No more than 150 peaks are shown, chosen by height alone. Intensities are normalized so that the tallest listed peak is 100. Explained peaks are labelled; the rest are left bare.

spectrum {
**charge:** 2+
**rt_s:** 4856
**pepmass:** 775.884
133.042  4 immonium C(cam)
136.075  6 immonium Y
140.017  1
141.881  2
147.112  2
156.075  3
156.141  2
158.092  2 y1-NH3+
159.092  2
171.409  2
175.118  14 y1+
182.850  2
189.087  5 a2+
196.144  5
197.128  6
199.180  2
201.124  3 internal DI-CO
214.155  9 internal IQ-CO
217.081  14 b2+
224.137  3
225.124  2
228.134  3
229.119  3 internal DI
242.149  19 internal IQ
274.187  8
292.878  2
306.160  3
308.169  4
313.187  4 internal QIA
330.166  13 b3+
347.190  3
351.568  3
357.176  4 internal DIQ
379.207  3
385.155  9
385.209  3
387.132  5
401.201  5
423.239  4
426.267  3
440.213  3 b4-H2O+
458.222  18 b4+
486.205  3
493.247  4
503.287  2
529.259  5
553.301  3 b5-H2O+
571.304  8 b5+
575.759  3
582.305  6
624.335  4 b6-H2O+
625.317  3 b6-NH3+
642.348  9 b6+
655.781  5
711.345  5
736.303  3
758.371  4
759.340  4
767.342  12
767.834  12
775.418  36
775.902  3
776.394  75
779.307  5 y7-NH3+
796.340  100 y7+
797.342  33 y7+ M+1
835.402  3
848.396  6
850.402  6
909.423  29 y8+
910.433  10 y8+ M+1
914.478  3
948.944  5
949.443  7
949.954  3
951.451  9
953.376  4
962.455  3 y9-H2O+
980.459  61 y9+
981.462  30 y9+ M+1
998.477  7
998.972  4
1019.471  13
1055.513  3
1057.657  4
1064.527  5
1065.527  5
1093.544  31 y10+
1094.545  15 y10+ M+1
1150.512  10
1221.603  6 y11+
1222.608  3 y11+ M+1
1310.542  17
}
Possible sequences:
- TDIQIALPSGC[+57.0215]YGR | 0.99
Mods: carbamidomethylation on C11
Chemical formula: C66H107N19O22S
Bonds covered: 7 of 13
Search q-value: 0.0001
Source protein: Deoxyuridine 5'-triphosphate nucleotidohydrolase, mitochondrial (DUT, P33316)
Species: Homo sapiens

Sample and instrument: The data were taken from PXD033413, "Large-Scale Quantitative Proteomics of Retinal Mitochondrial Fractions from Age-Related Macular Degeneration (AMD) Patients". The sample was taken from Homo sapiens. Sample details: material: retinal pigment epithelium, organelle-enriched fraction; clinical group: early AMD (Minnesota Grading System stage 2). The protease here was trypsin. Acquisition instrument: Orbitrap Fusion Lumos.